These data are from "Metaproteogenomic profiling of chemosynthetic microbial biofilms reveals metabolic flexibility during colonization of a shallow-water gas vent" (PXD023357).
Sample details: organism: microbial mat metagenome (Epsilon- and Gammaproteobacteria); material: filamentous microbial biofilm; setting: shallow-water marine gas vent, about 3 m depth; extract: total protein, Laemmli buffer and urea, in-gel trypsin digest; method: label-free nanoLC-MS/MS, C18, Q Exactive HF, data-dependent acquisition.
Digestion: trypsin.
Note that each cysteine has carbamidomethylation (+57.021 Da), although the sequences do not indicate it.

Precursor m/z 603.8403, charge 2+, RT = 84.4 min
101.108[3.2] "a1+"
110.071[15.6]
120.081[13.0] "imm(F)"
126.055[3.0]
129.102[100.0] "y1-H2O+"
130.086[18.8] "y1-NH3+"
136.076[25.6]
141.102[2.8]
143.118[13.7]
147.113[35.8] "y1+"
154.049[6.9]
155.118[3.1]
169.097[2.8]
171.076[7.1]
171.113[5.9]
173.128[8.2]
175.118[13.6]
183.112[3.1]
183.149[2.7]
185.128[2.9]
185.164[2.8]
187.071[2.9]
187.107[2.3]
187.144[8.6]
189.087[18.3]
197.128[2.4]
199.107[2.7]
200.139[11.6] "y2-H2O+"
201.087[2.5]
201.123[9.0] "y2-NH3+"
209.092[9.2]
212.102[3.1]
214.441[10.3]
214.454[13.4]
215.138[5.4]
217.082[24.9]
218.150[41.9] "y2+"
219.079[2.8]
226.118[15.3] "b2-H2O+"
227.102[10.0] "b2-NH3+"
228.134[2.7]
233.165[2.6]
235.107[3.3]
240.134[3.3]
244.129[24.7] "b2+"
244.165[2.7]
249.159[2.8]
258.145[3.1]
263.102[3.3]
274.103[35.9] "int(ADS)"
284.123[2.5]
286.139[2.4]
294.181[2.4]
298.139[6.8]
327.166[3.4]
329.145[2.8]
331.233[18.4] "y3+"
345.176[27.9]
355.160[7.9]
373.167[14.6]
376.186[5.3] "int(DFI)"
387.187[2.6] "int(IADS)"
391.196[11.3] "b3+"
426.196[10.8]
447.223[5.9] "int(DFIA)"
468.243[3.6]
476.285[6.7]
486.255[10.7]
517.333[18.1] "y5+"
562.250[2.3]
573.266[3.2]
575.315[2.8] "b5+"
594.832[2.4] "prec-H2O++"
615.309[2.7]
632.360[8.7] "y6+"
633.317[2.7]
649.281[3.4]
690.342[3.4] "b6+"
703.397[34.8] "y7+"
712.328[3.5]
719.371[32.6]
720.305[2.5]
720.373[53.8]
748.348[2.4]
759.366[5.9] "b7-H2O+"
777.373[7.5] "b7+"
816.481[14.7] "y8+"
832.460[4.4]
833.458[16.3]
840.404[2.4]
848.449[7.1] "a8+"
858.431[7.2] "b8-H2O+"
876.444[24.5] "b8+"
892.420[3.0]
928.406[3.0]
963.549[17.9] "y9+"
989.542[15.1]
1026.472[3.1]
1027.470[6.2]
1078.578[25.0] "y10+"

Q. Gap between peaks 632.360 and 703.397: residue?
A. The spacing comes out at 71.037. That corresponds to alanine (A), residue mass 71.037.

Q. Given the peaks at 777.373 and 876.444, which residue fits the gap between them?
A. Observed difference: 99.071. Matching residue: valine (V). Residue mass: 99.068.

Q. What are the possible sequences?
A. KDFIADSVIAK (0.99)

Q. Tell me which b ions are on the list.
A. b2, b3, b5, b6, b7 and b8.

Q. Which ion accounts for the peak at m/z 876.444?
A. The signal at m/z 876.444 is annotated b8+: the first 8 residues (KDFIADSV), charge 1+.

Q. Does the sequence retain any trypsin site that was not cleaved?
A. 1 left uncut: after K1.